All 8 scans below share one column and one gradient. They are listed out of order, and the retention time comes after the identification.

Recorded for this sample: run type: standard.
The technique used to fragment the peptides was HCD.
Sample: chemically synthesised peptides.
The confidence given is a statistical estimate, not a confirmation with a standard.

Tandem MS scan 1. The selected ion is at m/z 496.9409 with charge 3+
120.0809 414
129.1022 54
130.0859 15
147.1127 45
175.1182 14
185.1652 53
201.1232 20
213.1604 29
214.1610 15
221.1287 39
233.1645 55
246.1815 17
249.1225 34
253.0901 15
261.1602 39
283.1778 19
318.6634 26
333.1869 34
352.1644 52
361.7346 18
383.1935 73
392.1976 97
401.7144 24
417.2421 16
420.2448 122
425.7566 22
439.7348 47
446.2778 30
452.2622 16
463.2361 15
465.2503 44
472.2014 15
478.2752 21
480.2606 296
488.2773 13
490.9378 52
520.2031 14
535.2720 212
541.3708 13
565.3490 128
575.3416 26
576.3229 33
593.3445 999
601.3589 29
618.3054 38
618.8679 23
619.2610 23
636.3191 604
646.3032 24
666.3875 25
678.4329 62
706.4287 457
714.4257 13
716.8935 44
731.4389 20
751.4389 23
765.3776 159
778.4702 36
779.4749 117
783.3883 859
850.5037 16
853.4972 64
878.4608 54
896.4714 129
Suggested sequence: KGFFIIFTDSSVK
Confidence: almost certain
Next best: -
What each peak is: 120.0809: imm F | 129.1022: y1-H2O | 130.0859: y1-NH3 | 147.1127: y1 | 221.1287: internal FT-CO | 233.1645: internal FI-CO | 246.1815: y2 | 249.1225: internal FT | 261.1602: internal FI | 318.6634: y6^2 | 352.1644: internal GFF | 383.1935: y7-H2O^2 | 392.1976: y7^2 | 420.2448: y4 | 439.7348: y8-H2O^2 | 452.2622: a4 | 463.2361: b4-NH3 | 465.2503: internal GFFI | 480.2606: b4 | 490.9378: prec-H2O^3 | 535.2720: y5 | 565.3490: a5 | 576.3229: b5-NH3 | 593.3445: b5 | 618.3054: y6-H2O | 636.3191: y6 | 678.4329: a6 | 706.4287: b6 | 765.3776: y7-H2O | 783.3883: y7 | 853.4972: b7 | 878.4608: y8-H2O | 896.4714: y8
Elution time: 47.9 minutes

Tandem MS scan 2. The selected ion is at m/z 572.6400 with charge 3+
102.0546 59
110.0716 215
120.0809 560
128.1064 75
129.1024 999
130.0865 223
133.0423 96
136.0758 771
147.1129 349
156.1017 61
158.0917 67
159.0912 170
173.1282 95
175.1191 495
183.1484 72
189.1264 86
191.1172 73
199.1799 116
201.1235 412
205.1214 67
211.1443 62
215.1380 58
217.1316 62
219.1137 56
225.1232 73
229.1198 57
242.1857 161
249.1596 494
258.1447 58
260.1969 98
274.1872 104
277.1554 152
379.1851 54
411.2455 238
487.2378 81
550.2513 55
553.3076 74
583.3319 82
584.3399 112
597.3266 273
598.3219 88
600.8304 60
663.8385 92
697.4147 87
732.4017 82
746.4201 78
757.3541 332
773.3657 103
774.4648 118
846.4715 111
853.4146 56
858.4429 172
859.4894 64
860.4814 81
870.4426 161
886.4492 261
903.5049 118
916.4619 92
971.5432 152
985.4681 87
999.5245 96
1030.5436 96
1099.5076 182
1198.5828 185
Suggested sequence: YLLKVNDLC[Carbamidomethyl]WHVR
Confidence: almost certain
Next best: -
What each peak is: 110.0716: imm H | 133.0423: imm C(cam) | 136.0758: imm Y | 158.0917: y1-NH3 | 159.0912: imm W | 175.1191: y1 | 201.1235: internal DL-CO | 229.1198: internal DL | 242.1857: internal LK | 249.1596: a2 | 274.1872: y2 | 277.1554: b2 | 379.1851: y5^2 | 411.2455: y3 | 550.2513: y8^2 | 597.3266: y4 | 663.8385: y10^2 | 757.3541: y5 | 846.4715: b7 | 853.4146: y6-NH3 | 870.4426: y6 | 985.4681: y7 | 1099.5076: y8 | 1198.5828: y9
Elution time: 39.9 minutes

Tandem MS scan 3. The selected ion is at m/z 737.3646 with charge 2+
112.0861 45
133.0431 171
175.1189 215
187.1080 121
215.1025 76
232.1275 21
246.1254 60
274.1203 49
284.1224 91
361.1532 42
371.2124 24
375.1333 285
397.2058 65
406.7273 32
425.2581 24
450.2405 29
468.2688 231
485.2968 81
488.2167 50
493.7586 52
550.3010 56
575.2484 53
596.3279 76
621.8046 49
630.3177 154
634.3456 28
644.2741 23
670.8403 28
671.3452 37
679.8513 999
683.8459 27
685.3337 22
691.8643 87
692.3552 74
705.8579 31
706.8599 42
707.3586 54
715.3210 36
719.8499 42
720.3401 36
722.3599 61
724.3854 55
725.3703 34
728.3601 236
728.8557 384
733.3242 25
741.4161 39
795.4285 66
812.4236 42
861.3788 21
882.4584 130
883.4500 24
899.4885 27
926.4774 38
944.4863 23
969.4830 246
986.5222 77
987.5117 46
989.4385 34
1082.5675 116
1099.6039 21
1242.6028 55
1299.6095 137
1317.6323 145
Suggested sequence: DVC[Carbamidomethyl]LSSAQQPGRR
Confidence: almost certain
Next best: -
What each peak is: 112.0861: imm R-NH3 | 133.0431: imm C(cam) | 175.1189: y1 | 187.1080: a2 | 215.1025: b2 | 246.1254: internal C[Carbamidomethyl]L-CO | 274.1203: internal C[Carbamidomethyl]L | 361.1532: internal C[Carbamidomethyl]LS | 371.2124: y6^2 | 375.1333: b3 | 406.7273: y7^2 | 450.2405: y8^2 | 468.2688: y4-NH3 | 485.2968: y4 | 488.2167: b4 | 493.7586: y9^2 | 550.3010: y10^2 | 575.2484: b5 | 596.3279: y5-NH3 | 621.8046: y11-NH3^2 | 630.3177: y11^2 | 644.2741: b6-H2O | 670.8403: y12-H2O^2 | 671.3452: y12-NH3^2 | 679.8513: y12^2 | 724.3854: y6-NH3 | 728.3601: prec-H2O^2 | 728.8557: prec-NH3^2 | 733.3242: b7 | 741.4161: y6 | 795.4285: y7-NH3 | 861.3788: b8 | 882.4584: y8-NH3 | 899.4885: y8 | 969.4830: y9-NH3 | 986.5222: y9 | 989.4385: b9 | 1082.5675: y10-NH3 | 1099.6039: y10 | 1242.6028: y11-NH3 | 1299.6095: b12
Elution time: 19.5 minutes

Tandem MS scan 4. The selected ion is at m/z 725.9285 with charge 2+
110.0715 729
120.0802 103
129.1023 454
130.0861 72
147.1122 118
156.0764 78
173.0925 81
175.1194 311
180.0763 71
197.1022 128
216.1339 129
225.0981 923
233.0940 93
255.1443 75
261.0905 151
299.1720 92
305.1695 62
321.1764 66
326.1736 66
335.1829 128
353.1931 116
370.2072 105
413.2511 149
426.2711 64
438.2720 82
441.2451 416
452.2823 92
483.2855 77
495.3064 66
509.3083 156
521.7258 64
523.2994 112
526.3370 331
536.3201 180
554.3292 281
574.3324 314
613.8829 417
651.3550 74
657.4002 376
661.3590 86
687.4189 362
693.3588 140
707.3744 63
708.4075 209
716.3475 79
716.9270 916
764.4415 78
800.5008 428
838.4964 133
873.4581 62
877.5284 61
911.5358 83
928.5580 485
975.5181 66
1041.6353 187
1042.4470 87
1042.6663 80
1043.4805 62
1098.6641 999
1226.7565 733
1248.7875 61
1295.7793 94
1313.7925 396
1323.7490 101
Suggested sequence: HSKGLQILGQTLR
Confidence: almost certain
Next best: -
What each peak is: 110.0715: imm H | 175.1194: y1 | 197.1022: a2 | 216.1339: internal SK | 225.0981: b2 | 299.1720: internal GLQ | 335.1829: b3-H2O | 353.1931: b3 | 495.3064: a5 | 523.2994: b5 | 574.3324: y5 | 613.8829: y11^2 | 651.3550: b6 | 657.4002: y12^2 | 687.4189: y6 | 716.9270: prec-H2O^2 | 764.4415: b7 | 800.5008: y7 | 877.5284: b8 | 911.5358: y8-NH3 | 928.5580: y8 | 1041.6353: y9 | 1098.6641: y10 | 1226.7565: y11 | 1295.7793: y12-H2O | 1313.7925: y12
Elution time: 32.9 minutes

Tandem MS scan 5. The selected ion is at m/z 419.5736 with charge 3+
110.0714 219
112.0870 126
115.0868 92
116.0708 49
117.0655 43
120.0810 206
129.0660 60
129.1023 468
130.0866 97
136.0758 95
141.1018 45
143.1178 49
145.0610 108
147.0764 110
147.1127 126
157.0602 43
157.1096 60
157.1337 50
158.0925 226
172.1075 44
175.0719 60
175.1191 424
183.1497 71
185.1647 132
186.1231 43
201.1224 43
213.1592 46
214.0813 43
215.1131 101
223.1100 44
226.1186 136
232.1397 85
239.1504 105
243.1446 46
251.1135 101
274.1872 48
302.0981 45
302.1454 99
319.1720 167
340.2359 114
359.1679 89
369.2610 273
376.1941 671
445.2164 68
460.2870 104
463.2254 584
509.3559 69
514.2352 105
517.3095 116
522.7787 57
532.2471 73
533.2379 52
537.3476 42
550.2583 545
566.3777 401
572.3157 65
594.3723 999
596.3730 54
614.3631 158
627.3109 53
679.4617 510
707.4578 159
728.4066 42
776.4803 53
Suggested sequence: LVRPAGLSSGSGR
Confidence: almost certain
Next best: -
What each peak is: 112.0870: imm R-NH3 | 117.0655: internal SG-CO | 129.0660: internal AG | 145.0610: internal SG | 147.0764: internal SS-CO | 157.0602: internal SS-H2O | 157.1096: y1-H2O | 158.0925: y1-NH3 | 175.0719: internal SS | 175.1191: y1 | 185.1647: a2 | 201.1224: internal LS | 213.1592: b2 | 215.1131: y2-NH3 | 223.1100: y5-H2O^2 | 226.1186: internal PAG | 232.1397: y2 | 302.1454: y3-NH3 | 319.1720: y3 | 359.1679: y4-NH3 | 369.2610: b3 | 376.1941: y4 | 445.2164: y5-H2O | 463.2254: y5 | 509.3559: a5 | 522.7787: y11^2 | 532.2471: y6-H2O | 537.3476: b5 | 550.2583: y6 | 566.3777: a6 | 572.3157: y12^2 | 594.3723: b6 | 679.4617: a7 | 707.4578: b7 | 776.4803: b8-H2O
Elution time: 20.0 minutes

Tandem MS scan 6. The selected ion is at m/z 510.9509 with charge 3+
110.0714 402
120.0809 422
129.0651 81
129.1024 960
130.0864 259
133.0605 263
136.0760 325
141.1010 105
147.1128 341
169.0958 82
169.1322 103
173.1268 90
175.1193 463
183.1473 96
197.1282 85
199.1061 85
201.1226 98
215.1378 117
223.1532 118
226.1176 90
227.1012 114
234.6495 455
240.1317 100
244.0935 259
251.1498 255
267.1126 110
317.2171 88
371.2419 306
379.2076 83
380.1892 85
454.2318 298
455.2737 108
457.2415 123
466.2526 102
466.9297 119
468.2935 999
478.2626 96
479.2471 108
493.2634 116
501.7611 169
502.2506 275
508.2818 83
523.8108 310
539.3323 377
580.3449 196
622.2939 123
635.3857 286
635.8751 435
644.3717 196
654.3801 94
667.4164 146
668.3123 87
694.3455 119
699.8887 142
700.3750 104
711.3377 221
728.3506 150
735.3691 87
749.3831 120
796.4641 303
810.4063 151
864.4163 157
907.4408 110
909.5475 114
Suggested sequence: DQQLHIEKAPPVR
Confidence: almost certain
Next best: -
What each peak is: 110.0714: imm H | 141.1010: internal AP-CO | 169.0958: internal AP | 169.1322: internal PV-CO | 175.1193: y1 | 197.1282: internal PV | 223.1532: internal LH-CO | 234.6495: y4^2 | 244.0935: b2 | 251.1498: internal LH | 371.2419: y3 | 379.2076: internal QLH | 380.1892: internal HIE | 455.2737: y8^2 | 468.2935: y4 | 523.8108: y9^2 | 539.3323: y5 | 580.3449: y10^2 | 622.2939: b5 | 635.3857: y11-H2O^2 | 635.8751: y11-NH3^2 | 644.3717: y11^2 | 667.4164: y6 | 699.8887: y12-NH3^2 | 735.3691: b6 | 796.4641: y7 | 864.4163: b7 | 909.5475: y8
Elution time: 23.3 minutes

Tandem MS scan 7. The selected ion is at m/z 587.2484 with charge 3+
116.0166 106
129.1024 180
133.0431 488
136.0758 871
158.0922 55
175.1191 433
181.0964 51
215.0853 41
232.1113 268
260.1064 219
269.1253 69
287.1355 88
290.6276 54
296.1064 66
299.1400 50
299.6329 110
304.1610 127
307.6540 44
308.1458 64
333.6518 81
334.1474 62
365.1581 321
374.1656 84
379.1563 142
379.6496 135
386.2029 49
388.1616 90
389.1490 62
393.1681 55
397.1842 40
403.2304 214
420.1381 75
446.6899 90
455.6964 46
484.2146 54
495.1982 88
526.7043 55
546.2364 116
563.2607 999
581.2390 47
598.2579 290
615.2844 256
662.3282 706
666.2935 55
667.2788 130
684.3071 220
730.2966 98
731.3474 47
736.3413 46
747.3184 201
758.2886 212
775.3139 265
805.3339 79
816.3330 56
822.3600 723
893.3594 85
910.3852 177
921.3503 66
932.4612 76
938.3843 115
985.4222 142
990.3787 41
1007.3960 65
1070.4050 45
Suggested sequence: QERSNC[Carbamidomethyl]YC[Carbamidomethyl]VC[Carbamidomethyl]VER
Confidence: almost certain
Next best: -
What each peak is: 133.0431: imm C(cam) | 136.0758: imm Y | 158.0922: y1-NH3 | 175.1191: y1 | 232.1113: internal C[Carbamidomethyl]V-CO | 260.1064: internal C[Carbamidomethyl]V | 287.1355: y2-NH3 | 299.1400: b5-H2O^2 | 299.6329: b5-NH3^2 | 304.1610: y2 | 308.1458: b5^2 | 379.1563: b6-H2O^2 | 379.6496: b6-NH3^2 | 386.2029: y3-NH3 | 388.1616: b6^2 | 389.1490: internal C[Carbamidomethyl]VE | 397.1842: b3-NH3 | 403.2304: y3 | 420.1381: internal C[Carbamidomethyl]VC[Carbamidomethyl] | 484.2146: b4-NH3 | 546.2364: y4-NH3 | 563.2607: y4 | 581.2390: prec-H2O^3 | 598.2579: b5-NH3 | 615.2844: b5 | 662.3282: y5 | 747.3184: a6 | 758.2886: b6-NH3 | 775.3139: b6 | 805.3339: y6-NH3 | 816.3330: y12^2 | 822.3600: y6 | 910.3852: a7 | 921.3503: b7-NH3 | 938.3843: b7 | 985.4222: y7
Elution time: 21.7 minutes

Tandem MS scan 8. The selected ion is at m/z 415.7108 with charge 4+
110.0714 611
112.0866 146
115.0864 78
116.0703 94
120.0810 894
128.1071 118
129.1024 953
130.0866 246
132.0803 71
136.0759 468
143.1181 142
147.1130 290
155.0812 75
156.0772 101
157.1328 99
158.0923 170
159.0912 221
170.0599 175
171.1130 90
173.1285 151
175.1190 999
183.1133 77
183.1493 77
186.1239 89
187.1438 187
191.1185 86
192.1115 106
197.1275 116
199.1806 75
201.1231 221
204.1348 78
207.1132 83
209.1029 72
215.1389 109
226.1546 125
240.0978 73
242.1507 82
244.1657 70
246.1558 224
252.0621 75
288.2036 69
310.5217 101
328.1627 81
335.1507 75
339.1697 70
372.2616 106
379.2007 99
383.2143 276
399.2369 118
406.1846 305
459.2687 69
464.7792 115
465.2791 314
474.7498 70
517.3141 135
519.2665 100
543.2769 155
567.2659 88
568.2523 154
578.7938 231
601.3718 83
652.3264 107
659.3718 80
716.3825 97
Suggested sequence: QEVFAHRC[Carbamidomethyl]LLAC[Carbamidomethyl]R
Confidence: almost certain
Next best: -
What each peak is: 110.0714: imm H | 112.0866: imm R-NH3 | 120.0810: imm F | 158.0923: y1-NH3 | 175.1190: y1 | 240.0978: b2-H2O | 335.1507: y2 | 339.1697: b3-H2O | 406.1846: y3 | 474.7498: y7^2 | 519.2665: y4 | 543.2769: y8^2 | 578.7938: y9^2 | 652.3264: y10^2
Elution time: 26.7 minutes